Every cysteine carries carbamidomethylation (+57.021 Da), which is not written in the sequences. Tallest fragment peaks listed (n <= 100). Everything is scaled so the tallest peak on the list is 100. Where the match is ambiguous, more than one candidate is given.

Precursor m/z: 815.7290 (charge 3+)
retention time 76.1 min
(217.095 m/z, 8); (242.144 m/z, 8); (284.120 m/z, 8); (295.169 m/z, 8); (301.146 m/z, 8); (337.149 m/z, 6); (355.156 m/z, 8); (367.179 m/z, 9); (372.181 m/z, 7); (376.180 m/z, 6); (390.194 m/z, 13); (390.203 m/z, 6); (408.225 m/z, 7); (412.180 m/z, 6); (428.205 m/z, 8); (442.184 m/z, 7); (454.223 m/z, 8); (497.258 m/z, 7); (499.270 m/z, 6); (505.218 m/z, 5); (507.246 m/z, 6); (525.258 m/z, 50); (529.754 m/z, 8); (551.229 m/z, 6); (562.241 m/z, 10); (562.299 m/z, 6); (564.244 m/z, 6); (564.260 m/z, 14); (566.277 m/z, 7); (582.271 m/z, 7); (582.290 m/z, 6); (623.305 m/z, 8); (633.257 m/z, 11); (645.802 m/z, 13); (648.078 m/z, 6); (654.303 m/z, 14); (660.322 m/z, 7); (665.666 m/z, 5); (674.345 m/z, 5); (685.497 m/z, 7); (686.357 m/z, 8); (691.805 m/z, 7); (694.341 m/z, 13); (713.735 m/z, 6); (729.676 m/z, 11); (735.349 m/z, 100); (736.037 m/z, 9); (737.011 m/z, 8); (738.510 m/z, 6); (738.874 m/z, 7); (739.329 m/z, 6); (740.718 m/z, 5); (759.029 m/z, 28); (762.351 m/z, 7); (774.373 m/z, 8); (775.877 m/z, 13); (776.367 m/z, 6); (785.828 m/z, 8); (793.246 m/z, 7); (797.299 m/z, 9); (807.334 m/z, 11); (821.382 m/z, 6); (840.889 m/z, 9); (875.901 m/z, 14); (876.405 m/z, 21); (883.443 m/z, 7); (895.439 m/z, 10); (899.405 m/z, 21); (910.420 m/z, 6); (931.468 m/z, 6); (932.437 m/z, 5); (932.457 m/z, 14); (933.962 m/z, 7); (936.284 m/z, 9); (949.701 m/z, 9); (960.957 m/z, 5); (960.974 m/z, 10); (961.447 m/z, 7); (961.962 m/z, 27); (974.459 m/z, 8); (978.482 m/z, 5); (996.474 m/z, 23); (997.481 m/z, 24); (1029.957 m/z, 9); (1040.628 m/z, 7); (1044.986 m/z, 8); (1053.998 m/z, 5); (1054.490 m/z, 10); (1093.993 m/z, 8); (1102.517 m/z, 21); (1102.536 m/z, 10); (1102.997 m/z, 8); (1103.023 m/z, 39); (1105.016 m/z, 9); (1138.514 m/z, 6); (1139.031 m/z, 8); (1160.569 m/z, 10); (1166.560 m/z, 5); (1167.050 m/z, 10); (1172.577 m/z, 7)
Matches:
* LGAPDAGLAEYLFDIHSLGN(deam)ENK (95%)
Chemical formula: C109H165N27O37; Precursor mass error: -8.5 ppm; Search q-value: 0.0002; Residues the ladder does not order: A9-E10, L12-F13, D14-I15, S17-L18, E21-K23
Ion assignments:
m/z 735.349: y20+++
m/z 525.258: b6
m/z 759.029: y21+++
m/z 961.962: b19-H2O++
m/z 996.474: y18++
m/z 876.405: y15++ 13C
m/z 899.405: y8
m/z 564.260: y10++
m/z 875.901: y15++
m/z 932.457: y16++
m/z 775.877: y13++
m/z 694.341: y12++
m/z 562.241: y5
m/z 960.974: y17++
m/z 1102.536: y20++
m/z 895.439: b10
m/z 242.144: b3
m/z 1044.986: y19-H2O++
m/z 1093.993: y20-NH3++
m/z 284.120: APD internal
m/z 454.223: b5
m/z 355.156: APDA internal
m/z 372.181: y3-H2O
m/z 762.351: y7
m/z 507.246: b6-H2O
m/z 390.203: y3
m/z 376.180: LFD internal
m/z 582.290: b7
m/z 1053.998: y19++
m/z 505.218: y4
m/z 1166.560: y22++

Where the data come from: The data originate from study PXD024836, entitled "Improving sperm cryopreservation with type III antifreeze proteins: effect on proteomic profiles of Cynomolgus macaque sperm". Washed sperm were sonicated in lysis buffer, and protein was quantified by BCA and digested with trypsin. Peptides were separated on a 25 cm C18 column with a nanoElute UHPLC and analysed label-free on a timsTOF Pro in PASEF mode. Recorded for this sample: organism: Macaca fascicularis; material: sperm. Protease: trypsin. Analysis was carried out on timsTOF Pro.